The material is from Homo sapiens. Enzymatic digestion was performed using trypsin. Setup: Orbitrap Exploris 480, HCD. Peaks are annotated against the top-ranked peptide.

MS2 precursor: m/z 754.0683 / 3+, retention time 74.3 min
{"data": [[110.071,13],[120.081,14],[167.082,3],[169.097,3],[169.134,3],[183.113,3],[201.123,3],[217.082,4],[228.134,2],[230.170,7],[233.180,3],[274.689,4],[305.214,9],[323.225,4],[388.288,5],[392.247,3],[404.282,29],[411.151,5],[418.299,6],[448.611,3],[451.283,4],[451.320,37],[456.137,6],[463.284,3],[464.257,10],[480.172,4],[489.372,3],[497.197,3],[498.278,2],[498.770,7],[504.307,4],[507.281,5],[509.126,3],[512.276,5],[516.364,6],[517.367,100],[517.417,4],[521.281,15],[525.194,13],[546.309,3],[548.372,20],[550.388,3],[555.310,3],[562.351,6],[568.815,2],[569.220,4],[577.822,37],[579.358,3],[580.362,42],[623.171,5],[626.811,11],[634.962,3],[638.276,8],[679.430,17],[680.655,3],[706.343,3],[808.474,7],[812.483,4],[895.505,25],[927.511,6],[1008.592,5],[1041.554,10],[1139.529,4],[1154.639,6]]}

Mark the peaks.
451.320  y1 +K(+304.21)
580.362  y2 +E
679.430  y3 +V
808.474  y4 +E
895.505  y5 +S
1008.592  y6 +I
404.282  b1 +(+304.21)-V
517.367  b2 +I
1139.529  b7
562.351  y2-H2O
812.483  b5-H3PO4
927.511  b6-H3PO4
1041.554  b7-H3PO4
1154.639  b8-H3PO4
489.372  a2
183.113  internal IS-H2O
201.123  internal IS
217.082  internal SE
228.134  internal NL
509.126  internal PS(+79.97)ED
623.171  internal PS(+79.97)EDN
305.214  tag ion

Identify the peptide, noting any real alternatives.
{"(+304.21)-VIPS(+79.97)EDNLISEVEK(+304.21)": "firm"}

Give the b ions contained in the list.
b1, b2 and b7.

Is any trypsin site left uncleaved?
It has none.

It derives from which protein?
Phosphatidate phosphatase LPIN2 (LPIN2, Q92539), residues 300 to 313.